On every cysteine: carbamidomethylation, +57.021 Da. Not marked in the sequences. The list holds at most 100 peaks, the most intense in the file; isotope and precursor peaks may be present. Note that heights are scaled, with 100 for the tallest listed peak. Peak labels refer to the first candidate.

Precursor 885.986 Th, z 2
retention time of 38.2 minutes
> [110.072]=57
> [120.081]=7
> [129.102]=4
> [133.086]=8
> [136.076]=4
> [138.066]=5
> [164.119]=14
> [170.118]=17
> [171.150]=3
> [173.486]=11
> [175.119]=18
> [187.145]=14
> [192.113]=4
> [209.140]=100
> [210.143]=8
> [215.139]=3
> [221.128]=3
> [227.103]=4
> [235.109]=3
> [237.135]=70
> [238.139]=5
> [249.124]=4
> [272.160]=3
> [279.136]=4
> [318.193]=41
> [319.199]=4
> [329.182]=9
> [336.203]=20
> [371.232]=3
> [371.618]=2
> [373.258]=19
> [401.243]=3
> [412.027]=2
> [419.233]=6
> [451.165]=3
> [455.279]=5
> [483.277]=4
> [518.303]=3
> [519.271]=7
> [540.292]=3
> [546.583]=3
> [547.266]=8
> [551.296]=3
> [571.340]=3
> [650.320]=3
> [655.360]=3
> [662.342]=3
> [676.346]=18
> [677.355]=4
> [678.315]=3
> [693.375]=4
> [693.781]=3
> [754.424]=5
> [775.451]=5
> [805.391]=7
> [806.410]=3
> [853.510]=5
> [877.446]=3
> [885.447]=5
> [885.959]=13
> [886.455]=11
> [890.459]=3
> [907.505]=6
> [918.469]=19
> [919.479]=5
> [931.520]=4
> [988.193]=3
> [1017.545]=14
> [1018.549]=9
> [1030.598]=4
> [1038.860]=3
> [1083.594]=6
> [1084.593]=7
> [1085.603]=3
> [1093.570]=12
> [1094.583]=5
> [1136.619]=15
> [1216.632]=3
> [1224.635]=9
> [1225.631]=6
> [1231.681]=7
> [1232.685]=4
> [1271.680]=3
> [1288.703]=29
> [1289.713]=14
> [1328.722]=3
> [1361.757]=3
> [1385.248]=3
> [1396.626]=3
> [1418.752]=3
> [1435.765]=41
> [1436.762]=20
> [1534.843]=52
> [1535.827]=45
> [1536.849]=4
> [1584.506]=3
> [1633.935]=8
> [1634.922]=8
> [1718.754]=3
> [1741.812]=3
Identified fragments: 175.12 y1 +R | 373.26 y3 +VV | 676.35 y6 +GMD | 805.39 y7 +E | 918.47 y8 +L | 1017.55 y9 +V | 1231.68 y10 +K[+86.0368] | 1288.70 y11 +G | 1435.77 y12 +F | 1534.84 y13 +V | 237.14 b2 +HV | 336.20 b3 +V | 483.28 b4 +F | 540.29 b5 +G | 754.42 b6 +K[+86.0368] | 1271.68 y11-NH3 | 1418.75 y12-NH3 | 318.19 b3-H2O | 209.14 a2 | 455.28 a4 | 272.16 internal-GK[+86.0368] | 371.23 internal-GK[+86.0368]V | 419.23 internal-FGK[+86.0368] | 518.30 internal-VFGK[+86.0368] | 110.07 immonium H | 120.08 immonium F | 210.14 a2 iso1 | 238.14 b2 iso1 | 319.20 b3-H2O iso1 | 677.36 y6 iso1 | 919.48 y8 iso1 | 1018.55 y9 iso1 | 1232.69 y10 iso1 | 1289.71 y11 iso1 | 1436.76 y12 iso1
Putative peptide: HVVFGK[+86.0368]VLEGMDVVR
Confidence: 90%
Lower-ranked matches: none in contention
Modifications: hydroxyisobutyrylation on K6
Elemental formula: C80H131N21O22S
Theoretical neutral mass: 1769.9498 Da
Intensity explained: 62%
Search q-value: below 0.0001
Neutral mass: 1769.957 Da
Order not shown by the fragments: H1-V2, G10-D12

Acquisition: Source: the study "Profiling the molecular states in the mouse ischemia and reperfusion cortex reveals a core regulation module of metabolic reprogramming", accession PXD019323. Biological source: Mus musculus. Proteins were proteolysed with trypsin. How were the spectra acquired? On Q Exactive Plus, using HCD.